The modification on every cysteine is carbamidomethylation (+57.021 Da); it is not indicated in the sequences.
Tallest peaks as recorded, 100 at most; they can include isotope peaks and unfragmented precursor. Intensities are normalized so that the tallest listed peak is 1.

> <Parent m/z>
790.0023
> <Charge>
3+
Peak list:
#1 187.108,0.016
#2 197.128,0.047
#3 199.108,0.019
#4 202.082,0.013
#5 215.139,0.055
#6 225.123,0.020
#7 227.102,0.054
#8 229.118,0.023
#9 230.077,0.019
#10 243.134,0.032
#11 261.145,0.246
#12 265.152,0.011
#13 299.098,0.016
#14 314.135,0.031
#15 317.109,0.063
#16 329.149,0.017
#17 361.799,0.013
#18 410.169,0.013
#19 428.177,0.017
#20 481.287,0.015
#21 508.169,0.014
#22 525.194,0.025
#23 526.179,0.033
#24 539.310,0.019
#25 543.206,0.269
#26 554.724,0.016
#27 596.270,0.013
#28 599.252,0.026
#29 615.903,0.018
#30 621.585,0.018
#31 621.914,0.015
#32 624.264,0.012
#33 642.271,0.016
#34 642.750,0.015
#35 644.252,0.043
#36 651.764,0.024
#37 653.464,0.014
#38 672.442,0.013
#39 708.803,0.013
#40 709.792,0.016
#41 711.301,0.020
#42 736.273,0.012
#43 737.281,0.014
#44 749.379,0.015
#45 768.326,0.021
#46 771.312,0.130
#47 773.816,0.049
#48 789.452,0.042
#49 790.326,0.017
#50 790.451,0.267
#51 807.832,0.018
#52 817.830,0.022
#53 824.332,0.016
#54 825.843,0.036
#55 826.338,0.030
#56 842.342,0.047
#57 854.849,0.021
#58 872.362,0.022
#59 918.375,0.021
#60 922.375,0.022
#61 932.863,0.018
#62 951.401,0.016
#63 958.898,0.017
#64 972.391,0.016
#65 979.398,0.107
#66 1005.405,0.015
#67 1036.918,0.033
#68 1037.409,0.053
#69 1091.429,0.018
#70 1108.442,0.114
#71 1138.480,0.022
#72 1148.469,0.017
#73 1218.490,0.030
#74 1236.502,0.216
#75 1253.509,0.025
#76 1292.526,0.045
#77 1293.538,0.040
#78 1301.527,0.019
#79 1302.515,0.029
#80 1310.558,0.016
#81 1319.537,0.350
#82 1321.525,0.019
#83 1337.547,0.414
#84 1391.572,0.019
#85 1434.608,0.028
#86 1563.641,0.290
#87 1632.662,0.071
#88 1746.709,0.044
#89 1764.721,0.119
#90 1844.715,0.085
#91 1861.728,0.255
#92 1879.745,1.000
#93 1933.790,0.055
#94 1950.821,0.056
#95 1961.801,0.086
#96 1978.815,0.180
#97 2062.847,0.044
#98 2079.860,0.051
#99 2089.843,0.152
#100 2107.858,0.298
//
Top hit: GNGSSSHGSAHEQTPESNDVEIE - confident, 99%
PTMs: none
Precursor error: +0.2 ppm
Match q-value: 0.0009
Peptide ends: one end was not made by the enzyme
Assigned peaks:
199.108 int TP
202.082 int SN
227.102 int PE
229.118 int VE
230.077 int ND
243.134 y_2-H2O
261.145 y_2
299.098 b_4-NH3
314.135 int PES
317.109 int SND
329.149 int NDV
428.177 int PESN
543.206 int PESND
554.724 b_12²⁺
642.271 int PESNDV
708.803 b_15-H2O²⁺
773.816 b_16-NH3²⁺
824.332 b_10-H2O
825.843 b_17²⁺
826.338 b_17²⁺ iso1
842.342 b_10
951.401 a_11
979.398 b_11
1108.442 b_12
1218.490 b_13-H2O
1236.502 b_13
1319.537 b_14-H2O
1337.547 b_14
1434.608 b_15
1563.641 b_16
1632.662 b_17-H2O
1746.709 b_18-H2O
1764.721 b_18
1861.728 b_19-H2O
1879.745 b_19
1950.821 a_20
1961.801 b_20-NH3
1978.815 b_20
2079.860 a_21
2089.843 b_21-H2O
2107.858 b_21

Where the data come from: Origin (species): Saccharomyces cerevisiae. The sample: material: affinity pull-down eluate. The sample was digested using trypsin. The peptides were measured on Orbitrap Fusion Lumos. Processing: isotope clusters collapsed and converted to charge 1; other peaks left as measured.